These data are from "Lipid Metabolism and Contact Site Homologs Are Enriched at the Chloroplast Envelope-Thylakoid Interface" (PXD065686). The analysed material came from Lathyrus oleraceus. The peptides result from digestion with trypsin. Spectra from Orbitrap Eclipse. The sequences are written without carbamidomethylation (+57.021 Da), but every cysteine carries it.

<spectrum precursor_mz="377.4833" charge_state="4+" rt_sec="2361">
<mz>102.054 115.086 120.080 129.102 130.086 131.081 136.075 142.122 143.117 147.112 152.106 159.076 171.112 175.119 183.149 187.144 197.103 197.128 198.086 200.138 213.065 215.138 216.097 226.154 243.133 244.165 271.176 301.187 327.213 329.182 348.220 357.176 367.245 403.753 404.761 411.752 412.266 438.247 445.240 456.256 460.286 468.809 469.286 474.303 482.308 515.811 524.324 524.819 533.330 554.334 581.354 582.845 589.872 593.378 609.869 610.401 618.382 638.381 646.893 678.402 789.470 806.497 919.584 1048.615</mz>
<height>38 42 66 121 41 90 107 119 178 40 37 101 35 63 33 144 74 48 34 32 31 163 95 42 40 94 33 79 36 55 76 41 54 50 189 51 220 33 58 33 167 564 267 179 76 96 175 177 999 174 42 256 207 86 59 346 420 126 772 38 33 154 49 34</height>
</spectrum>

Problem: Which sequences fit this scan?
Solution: ITGGIELGRPIRPK (0.99)

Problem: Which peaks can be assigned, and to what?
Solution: 102.054 [imm. E], 129.102 [y1-H2O], 130.086 [y1-NH3], 131.081 [internal-TG-CO], 143.117 [internal-GI-CO], 147.112 [y1], 159.076 [internal-TG], 171.112 [internal-GI], 187.144 [a2], 197.128 [b2-H2O], 198.086 [internal-TGG-H2O], 215.138 [b2], 216.097 [internal-TGG], 226.154 [y2-H2O], 243.133 [internal-IE], 244.165 [y2], 301.187 [a4], 327.213 [internal-LGR], 329.182 [b4], 357.176 [internal-GGIE], 367.245 [internal-RPI], 403.753 [y7-NH3^2], 412.266 [y7^2], 456.256 [internal-ELGR], 468.809 [y8^2], 524.324 [y9-H2O^2], 524.819 [y9-NH3^2], 533.330 [y9^2], 554.334 [b11^2], 581.354 [y10-NH3^2], 589.872 [y10^2], 593.378 [y5-NH3], 609.869 [y11-NH3^2], 610.401 [y5], 618.382 [y11^2], 638.381 [y12-NH3^2], 646.893 [y12^2], 806.497 [y7-NH3], 919.584 [y8-NH3]